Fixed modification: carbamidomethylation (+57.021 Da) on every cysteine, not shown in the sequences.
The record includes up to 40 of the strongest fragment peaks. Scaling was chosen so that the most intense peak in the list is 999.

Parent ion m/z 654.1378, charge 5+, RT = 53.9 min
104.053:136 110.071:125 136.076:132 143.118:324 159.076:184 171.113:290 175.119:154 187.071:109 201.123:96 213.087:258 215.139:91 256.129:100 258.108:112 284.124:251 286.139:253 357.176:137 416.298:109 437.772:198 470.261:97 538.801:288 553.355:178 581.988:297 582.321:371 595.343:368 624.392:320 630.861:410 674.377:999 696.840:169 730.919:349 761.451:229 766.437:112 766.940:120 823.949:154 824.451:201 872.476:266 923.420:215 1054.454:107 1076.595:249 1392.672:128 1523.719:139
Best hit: VADALTNAVAHVDDMPN(+0.98)ALSALSDLHAHKLR, 98%
Precursor mass error: +0.4 ppm; Matched intensity: 94%; Source protein: Hemoglobin subunit alpha (HBA1, P69905); Organism: Homo sapiens; Order not shown by the fragments: V1-A2, T6-D14, S23-D24, K29-L30
Fragment assignments: 175.119 y(1); 416.298 y(3); 553.355 y(4); 624.392 y(5); 761.451 y(6); 437.772 y(7)^2+; 1076.595 y(9); 538.801 y(9)^2+; 595.343 y(10)^2+; 630.861 y(11)^2+; 674.377 y(12)^2+; 730.919 y(13)^2+; 766.437 y(14)^2+; 823.949 y(15)^2+; 872.476 y(16)^2+; 581.988 y(16)^3+; 171.113 b(2); 286.139 b(3); 357.176 b(4); 470.261 b(5); 1392.672 b(14); 696.840 b(14)^2+; 1523.719 b(15); 143.118 a(2); 159.076 int. SA; 187.071 int. AD; 201.123 int. LS; 213.087 int. PN(+0.98); 215.139 int. LT; 258.108 int. ADA; 284.124 int. PN(+0.98)A; 104.053 imm. M; 110.071 imm. H; 582.321 y(16)^3+ 13C; 766.940 y(14)^2+ 13C; 824.451 y(15)^2+ 13C

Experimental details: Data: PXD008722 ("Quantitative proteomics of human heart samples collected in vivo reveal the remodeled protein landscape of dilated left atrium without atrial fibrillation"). The material is from Homo sapiens. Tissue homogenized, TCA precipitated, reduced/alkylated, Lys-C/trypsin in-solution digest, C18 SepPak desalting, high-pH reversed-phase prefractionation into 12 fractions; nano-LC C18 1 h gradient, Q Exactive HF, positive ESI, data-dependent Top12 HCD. Recorded for this sample: material: right atrium biopsy; clinical group: mitral valve regurgitation; fraction: 4. The digesting enzyme was trypsin. Peptides were fragmented with HCD.